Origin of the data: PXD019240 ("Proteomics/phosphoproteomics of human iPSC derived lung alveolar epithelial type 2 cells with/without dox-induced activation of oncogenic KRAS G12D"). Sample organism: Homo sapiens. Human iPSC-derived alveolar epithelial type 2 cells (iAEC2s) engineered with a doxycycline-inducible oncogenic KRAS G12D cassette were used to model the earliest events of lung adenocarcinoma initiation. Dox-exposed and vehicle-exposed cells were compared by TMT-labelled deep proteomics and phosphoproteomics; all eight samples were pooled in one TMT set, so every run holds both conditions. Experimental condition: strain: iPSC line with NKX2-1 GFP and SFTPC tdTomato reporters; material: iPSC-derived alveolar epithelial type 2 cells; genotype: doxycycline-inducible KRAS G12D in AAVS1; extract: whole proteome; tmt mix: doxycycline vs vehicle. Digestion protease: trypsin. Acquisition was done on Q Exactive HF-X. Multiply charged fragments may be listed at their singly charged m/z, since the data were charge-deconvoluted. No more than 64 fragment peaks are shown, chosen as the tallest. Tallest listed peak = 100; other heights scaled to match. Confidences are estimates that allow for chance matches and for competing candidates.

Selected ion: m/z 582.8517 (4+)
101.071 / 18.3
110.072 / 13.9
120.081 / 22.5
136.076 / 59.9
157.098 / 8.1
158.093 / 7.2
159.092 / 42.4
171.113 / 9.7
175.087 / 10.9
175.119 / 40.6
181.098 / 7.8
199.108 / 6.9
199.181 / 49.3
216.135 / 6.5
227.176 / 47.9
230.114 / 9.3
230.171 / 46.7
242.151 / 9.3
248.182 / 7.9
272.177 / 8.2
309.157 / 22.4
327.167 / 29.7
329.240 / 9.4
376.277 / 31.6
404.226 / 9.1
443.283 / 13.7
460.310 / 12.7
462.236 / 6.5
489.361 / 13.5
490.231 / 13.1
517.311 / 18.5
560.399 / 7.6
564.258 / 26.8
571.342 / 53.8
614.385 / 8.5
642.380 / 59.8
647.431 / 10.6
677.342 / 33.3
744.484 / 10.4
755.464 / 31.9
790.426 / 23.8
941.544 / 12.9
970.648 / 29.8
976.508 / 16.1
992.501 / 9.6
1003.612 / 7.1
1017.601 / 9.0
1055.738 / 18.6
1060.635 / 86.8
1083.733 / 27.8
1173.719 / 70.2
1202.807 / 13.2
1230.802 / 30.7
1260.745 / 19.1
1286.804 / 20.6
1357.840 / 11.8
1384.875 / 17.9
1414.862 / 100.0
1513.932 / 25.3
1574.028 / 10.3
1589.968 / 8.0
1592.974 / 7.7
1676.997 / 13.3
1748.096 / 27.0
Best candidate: LLVPTQYVGAIIGK(+229.16)EGATIR
Conf.: 0.99
Modifications: a TMT 6/10/11-plex tag on K14 | Precursor mass error: -0.1 ppm | Bond coverage: 11 of 19 | Protein's organism: Homo sapiens | Precursor neutral mass: 2327.378 Da | Residues the ladder does not order: V3-Q6, K14-E15, G16-I19
Identified fragments: 175.119 -> y1, 517.311 -> y5, 1003.612 -> y7, 1060.635 -> y8, 1173.719 -> y9, 1286.804 -> y10, 1357.840 -> y11, 1414.862 -> y12, 1513.932 -> y13, 1676.997 -> y14, 227.176 -> b2, 158.093 -> y1-NH3, 199.181 -> a2, 230.114 -> internal GAT, 242.151 -> internal GAI, 309.157 -> internal PTQ-H2O, 327.167 -> internal PTQ, 490.231 -> internal PTQY, 101.071 -> Q immonium, 136.076 -> Y immonium, 230.171 -> cleaved tag